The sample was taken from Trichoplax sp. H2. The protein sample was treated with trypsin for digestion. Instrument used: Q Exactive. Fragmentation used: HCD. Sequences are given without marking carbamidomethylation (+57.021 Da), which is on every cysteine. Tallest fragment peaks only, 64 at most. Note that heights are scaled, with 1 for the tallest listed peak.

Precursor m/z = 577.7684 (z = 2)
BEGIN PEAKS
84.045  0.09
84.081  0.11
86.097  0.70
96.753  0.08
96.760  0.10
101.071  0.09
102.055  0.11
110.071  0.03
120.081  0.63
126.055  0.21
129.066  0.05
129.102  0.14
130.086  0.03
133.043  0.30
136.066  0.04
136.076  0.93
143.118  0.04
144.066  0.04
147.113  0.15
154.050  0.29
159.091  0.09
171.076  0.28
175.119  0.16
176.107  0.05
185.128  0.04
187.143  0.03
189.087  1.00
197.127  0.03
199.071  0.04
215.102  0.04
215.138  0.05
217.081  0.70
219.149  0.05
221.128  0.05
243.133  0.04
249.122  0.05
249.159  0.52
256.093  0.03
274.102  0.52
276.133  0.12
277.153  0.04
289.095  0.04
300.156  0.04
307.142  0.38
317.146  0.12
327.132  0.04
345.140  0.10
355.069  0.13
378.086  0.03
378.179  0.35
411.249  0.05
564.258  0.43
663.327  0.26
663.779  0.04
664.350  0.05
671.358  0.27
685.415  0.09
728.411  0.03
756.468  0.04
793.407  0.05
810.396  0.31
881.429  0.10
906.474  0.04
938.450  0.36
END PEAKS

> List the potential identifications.
SEGAFVWACK
Confidence in the match: confident

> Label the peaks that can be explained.
84.045 (immonium E-H2O), 84.081 (immonium K-NH3), 101.071 (internal GA-CO), 102.055 (immonium E), 120.081 (immonium F), 129.066 (internal GA), 129.102 (y1-H2O), 130.086 (y1-NH3), 133.043 (immonium C(cam)), 147.113 (y1), 159.091 (immonium W), 189.087 (a2), 199.071 (b2-H2O), 217.081 (b2), 256.093 (b3-H2O), 274.102 (b3), 276.133 (internal GAF), 307.142 (y2), 317.146 (a4), 327.132 (b4-H2O), 345.140 (b4), 378.179 (y3), 564.258 (y4), 663.327 (y5), 810.396 (y6), 881.429 (y7), 938.450 (y8)

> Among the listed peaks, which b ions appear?
b2, b3 and b4.

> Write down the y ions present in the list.
y1, y2, y3, y4, y5, y6, y7 and y8.